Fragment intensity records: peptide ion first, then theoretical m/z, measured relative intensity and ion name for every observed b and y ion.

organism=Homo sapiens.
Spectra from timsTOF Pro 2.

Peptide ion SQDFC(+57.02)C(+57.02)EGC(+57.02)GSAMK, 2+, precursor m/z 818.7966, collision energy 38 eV
216.098 / 0.77 = b2
278.153 / 0.47 = y2
331.125 / 1.00 = b3
349.190 / 0.57 = y3
436.222 / 0.49 = y4
478.193 / 0.36 = b4
493.244 / 0.31 = y5
638.224 / 0.26 = b5
653.275 / 0.53 = y6
710.296 / 0.60 = y7
839.339 / 0.67 = y8
927.297 / 0.33 = b7
984.319 / 0.81 = b8
999.369 / 0.38 = y9
1144.349 / 0.05 = b9
1159.400 / 0.78 = y10
1201.371 / 0.39 = b10
1288.403 / 0.48 = b11
1306.468 / 0.12 = y11
1421.495 / 0.30 = y12

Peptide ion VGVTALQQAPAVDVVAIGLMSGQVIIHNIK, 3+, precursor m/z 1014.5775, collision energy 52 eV
511.299 / 0.88 = y4
511.311 / 0.95 = y9(2+)
541.334 / 0.45 = b6
624.383 / 0.25 = y5
669.393 / 0.52 = b7
676.890 / 0.15 = y12(2+)
737.467 / 0.50 = y6
797.452 / 0.34 = b8
836.535 / 0.20 = y7
868.489 / 1.00 = b9
896.529 / 0.59 = y17(2+)
965.541 / 0.42 = b10
1021.615 / 0.23 = y9
1036.579 / 0.36 = b11
1108.647 / 0.49 = y10
1123.141 / 0.60 = y22(2+)
1135.647 / 0.38 = b12
1239.688 / 0.41 = y11
1250.674 / 0.34 = b13
1349.742 / 0.46 = b14
1352.772 / 0.34 = y12
1593.915 / 0.36 = y15

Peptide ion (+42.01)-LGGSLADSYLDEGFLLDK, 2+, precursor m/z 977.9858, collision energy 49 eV
262.140 / 0.33 = y2
375.224 / 1.00 = y3
488.308 / 0.83 = y4
635.376 / 0.52 = y5
692.398 / 0.35 = y6
821.440 / 0.31 = y7
906.420 / 0.18 = b9
936.467 / 0.24 = y8
1019.504 / 0.10 = b10
1049.551 / 0.34 = y9
1134.531 / 0.13 = b11
1212.615 / 0.16 = y10
1263.574 / 0.17 = b12
1299.647 / 0.23 = y11
1414.674 / 0.24 = y12
1485.711 / 0.04 = y13
1598.795 / 0.19 = y14